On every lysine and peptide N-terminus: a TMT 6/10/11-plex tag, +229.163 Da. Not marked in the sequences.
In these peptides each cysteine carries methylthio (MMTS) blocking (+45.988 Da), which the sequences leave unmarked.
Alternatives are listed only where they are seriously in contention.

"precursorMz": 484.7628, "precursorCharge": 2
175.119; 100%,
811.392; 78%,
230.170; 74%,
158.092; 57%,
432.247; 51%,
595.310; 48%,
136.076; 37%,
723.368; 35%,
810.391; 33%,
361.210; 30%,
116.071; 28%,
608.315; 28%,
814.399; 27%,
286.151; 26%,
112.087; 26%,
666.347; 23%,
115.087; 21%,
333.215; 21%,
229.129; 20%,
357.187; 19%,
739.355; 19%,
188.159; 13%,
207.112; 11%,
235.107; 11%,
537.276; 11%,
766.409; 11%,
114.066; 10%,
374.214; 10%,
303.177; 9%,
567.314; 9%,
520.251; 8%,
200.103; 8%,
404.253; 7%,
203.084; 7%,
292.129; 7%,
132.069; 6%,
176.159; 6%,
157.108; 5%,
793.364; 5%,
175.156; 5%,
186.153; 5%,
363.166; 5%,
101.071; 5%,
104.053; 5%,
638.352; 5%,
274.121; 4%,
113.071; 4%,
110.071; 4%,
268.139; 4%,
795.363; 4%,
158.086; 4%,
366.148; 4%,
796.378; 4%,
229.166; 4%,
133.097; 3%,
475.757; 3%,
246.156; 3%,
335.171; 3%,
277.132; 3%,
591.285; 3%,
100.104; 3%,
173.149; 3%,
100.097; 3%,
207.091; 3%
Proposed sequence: MAYAGAR (99%)
Calculated mass: 967.5112 Da | Precursor mass error: -0.2 ppm | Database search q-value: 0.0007 | Taxon: Oryctolagus cuniculus | Precursor neutral mass: 967.511 Da
Assigned peaks: y1 (175.119); tag ion (230.170); y1-NH3 (158.092); b2 (432.247); b3 (595.310); imm. Y (136.076); b5 (723.368); b1 (361.210); y6 (608.315); y3-NH3 (286.151); imm. R-NH3 (112.087); b4 (666.347); a1 (333.215); y2-NH3 (229.129); y4-NH3 (357.187); int(AY-CO) (207.112); int(AY) (235.107); y5 (537.276); y4 (374.214); y3 (303.177); a3 (567.314); y5-NH3 (520.251); int(AGA) (200.103); a2 (404.253); int(YAG) (292.129); y1-H2O (157.108); int(AYAG) (363.166); imm. M (104.053); a4 (638.352); precursor-H2O++ (475.757); y2 (246.156); y6-NH3 (591.285)

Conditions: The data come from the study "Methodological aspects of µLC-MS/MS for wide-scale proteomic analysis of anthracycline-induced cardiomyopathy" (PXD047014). Organism of origin: Oryctolagus cuniculus. The enzyme used for digestion was trypsin. Acquisition details: instrument Q Exactive, fragmentation HCD.